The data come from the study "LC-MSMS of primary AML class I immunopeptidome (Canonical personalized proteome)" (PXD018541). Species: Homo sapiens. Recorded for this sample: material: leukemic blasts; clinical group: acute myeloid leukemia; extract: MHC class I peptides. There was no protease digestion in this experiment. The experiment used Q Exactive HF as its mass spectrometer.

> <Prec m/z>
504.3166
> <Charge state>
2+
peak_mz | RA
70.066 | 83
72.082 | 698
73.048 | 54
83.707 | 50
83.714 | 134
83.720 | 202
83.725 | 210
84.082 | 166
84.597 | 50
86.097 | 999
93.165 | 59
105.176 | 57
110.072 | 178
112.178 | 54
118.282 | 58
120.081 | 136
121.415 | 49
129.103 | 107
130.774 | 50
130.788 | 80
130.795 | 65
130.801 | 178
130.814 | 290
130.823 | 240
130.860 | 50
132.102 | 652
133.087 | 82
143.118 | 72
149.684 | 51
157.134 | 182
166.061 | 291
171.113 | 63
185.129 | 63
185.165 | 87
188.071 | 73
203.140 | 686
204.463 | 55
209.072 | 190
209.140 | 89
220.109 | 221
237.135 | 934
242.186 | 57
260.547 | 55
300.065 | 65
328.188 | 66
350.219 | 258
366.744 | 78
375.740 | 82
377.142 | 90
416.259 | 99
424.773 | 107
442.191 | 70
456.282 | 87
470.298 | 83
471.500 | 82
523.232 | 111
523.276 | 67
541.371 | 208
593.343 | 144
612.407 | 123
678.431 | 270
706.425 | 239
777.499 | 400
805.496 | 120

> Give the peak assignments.
72.082: immonium V, 84.082: immonium K-NH3, 86.097: immonium L/I, 110.072: immonium H, 132.102: y1, 143.118: internal VA-CO, 171.113: internal VA, 185.129: y2-H2O, 203.140: y2, 209.140: a2, 237.135: b2, 242.186: internal LK, 328.188: internal DLV, 350.219: b3, 456.282: internal KDLV, 470.298: internal LKDL, 593.343: b5, 678.431: a6, 706.425: b6, 777.499: a7, 805.496: b7

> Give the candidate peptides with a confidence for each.
VHLKDLVAL
Estimated probability: 0.99

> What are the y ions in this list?
y1 and y2.

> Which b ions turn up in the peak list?
b2, b3, b5, b6 and b7.

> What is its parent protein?
RAS guanyl-releasing protein 2 (RASGRP2, Q7LDG7), residues 306 to 314.